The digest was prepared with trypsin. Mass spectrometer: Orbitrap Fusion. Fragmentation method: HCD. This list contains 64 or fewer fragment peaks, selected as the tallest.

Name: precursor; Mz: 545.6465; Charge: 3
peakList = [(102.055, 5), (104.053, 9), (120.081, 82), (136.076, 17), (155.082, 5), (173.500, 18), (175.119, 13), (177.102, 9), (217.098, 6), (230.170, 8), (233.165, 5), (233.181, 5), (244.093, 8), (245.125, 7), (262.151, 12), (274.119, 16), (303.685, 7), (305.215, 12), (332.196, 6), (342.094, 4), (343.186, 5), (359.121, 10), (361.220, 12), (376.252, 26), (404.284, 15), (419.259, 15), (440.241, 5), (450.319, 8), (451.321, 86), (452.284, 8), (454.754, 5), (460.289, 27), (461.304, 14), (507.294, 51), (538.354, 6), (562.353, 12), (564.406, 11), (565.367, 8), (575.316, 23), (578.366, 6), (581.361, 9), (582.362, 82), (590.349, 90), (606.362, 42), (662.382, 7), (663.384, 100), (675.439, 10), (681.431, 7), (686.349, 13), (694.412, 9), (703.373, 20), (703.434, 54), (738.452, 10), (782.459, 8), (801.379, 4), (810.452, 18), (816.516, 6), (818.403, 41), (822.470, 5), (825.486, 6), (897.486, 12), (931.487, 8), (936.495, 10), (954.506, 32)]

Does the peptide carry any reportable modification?
Yes. Present: a TMTpro tag on the N-terminus and a TMTpro tag on K10.

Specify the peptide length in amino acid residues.
It has 10 residues.

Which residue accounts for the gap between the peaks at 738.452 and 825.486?
The difference is 87.034, which corresponds to serine (S), residue mass 87.032.

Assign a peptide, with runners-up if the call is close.
(tmtpro)-AMVGFSGVMK(tmtpro) (very high)

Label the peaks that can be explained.
451.32 y1+, 582.36 y2+, 681.43 y3+, 738.45 y4+, 825.49 y5+, 376.25 b1+, 507.29 b2+, 606.36 b3+, 663.38 b4+, 810.45 b5+, 897.49 b6+, 954.51 b7+, 361.22 y4-NH3++, 936.50 b7-H2O+, 578.37 a3+, 782.46 a5+, 104.05 immonium M, 120.08 immonium F, 305.22 whole tag

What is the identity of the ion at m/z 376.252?
The peak at m/z 376.252 belongs to b1+, i.e. the first residue (A), charge 1+.

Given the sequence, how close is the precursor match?
With a calculated m/z of 545.6466, the error comes to -0.3 ppm.

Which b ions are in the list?
b1, b2, b3, b4, b5, b6 and b7.